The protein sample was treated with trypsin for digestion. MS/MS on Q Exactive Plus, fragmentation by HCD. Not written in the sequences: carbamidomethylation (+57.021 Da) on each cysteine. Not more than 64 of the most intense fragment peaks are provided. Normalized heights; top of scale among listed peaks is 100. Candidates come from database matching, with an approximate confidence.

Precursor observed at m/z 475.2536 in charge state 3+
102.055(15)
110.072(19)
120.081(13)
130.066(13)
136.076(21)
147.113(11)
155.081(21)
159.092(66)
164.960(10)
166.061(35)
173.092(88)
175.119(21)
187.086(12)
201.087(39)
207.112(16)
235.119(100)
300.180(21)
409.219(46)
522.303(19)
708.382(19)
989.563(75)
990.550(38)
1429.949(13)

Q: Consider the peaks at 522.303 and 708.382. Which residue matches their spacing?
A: The residue matching the gap of 186.079 is tryptophan (W), residue mass 186.079.

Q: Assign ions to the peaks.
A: {"imm E": 102.055, "imm H": 110.072, "imm Y": 136.076, "imm W": 159.092, "a2": 173.092, "y1": 175.119, "b2": 201.087, "int(PH)": 235.119, "y3": 409.219, "y4": 522.303, "y5": 708.382, "y8": 989.563}

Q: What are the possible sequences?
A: AEPHPALWLAYR
Match probability: 0.99

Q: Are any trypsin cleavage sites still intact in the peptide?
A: The peptide contains none.

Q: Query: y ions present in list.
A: y1, y3, y4, y5 and y8.

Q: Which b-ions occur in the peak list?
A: b2.